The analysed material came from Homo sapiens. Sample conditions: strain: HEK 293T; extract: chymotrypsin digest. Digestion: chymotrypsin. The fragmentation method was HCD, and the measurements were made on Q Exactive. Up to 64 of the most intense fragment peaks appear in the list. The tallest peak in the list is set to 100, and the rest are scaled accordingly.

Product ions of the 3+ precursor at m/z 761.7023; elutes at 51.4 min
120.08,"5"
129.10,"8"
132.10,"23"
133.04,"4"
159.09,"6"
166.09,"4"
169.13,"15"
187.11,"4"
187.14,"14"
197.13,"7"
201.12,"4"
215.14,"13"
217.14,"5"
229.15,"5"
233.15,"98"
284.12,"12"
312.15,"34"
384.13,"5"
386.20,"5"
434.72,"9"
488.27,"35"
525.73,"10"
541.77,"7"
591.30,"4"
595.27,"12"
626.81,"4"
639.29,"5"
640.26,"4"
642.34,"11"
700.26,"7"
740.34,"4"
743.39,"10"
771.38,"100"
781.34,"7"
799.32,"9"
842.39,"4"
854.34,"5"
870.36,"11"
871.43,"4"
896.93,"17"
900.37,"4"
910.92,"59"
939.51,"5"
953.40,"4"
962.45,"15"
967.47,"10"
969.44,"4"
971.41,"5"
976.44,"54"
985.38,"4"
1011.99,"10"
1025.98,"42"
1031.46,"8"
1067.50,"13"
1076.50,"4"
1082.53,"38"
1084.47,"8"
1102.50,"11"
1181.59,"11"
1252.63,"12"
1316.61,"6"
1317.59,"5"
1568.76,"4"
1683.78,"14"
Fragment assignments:
120.08	b2-NH3++
132.10	y1
133.04	Imm-C(cam)
169.13	int. PV-CO
197.13	int. PV
201.12	int. VT
215.14	y2-H2O
233.15	y2
284.12	int. PGE
312.15	int. PVD
384.13	int. DHM
386.20	b7++
434.72	b8++
488.27	b4
541.77	b10++
591.30	b11++
595.27	int. PGEPVD
626.81	b12++
642.34	b6
743.39	a7
771.38	b7
842.39	b16++
871.43	y8
910.92	b17++
976.44	b18++
1025.98	b19++
1031.46	y9
1067.50	b20-H2O++
1076.50	b20++
1082.53	b10
1102.50	y10
1181.59	b11
1252.63	b12
1316.61	y12
1568.76	b15
1683.78	b16
Ranking:
#1 RVTMPGEPVDVAC[+57.0215]GVDHMVTL, probability 99%
Monoisotopic mass: 2282.0857 Da; Mass error: -0.3 ppm; Intensity explained: 78%; Bond coverage: 15 of 20; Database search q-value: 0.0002; Protein: RCC1-like G exchanging factor-like protein (RCC1L, Q96I51); Position in protein: 439-459; Species: Homo sapiens; Neutral mass: 2282.085 Da; Stretches of unproven order: R1-M4, P5-G6, G14-V15